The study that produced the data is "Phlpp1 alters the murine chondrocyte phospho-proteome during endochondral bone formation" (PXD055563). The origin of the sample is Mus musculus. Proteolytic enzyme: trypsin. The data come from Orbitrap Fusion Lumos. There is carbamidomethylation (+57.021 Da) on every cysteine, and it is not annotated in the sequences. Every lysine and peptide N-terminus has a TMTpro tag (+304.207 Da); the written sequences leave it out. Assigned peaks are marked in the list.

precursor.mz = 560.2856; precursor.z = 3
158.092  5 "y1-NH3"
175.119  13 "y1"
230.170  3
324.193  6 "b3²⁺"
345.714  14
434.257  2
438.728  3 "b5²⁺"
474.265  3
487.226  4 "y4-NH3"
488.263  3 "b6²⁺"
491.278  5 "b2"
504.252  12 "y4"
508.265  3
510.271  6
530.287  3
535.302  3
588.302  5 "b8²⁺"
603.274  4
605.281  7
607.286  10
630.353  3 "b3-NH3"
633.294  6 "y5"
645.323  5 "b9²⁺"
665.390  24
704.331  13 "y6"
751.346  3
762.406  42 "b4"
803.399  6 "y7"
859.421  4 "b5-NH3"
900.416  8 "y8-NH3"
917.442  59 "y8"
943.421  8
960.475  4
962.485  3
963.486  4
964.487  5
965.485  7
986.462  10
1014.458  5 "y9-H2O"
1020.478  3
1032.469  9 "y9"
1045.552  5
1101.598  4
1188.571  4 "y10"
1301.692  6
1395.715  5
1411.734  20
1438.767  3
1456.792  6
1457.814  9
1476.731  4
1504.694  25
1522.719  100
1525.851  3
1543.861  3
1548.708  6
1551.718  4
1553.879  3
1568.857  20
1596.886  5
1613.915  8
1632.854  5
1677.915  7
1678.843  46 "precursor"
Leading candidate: GERN[Deamidated]NVAENQSR, 99%
Mods: deamidation on N4; Backbone bonds with an ion: 9 of 11; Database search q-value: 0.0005; Source protein: Peptidyl-prolyl cis-trans isomerase FKBP4 (Fkbp4, P30416); Protein positions: 442-453; Species: Mus musculus; Order not fixed by the main ion series: G1-E2, Q10-S11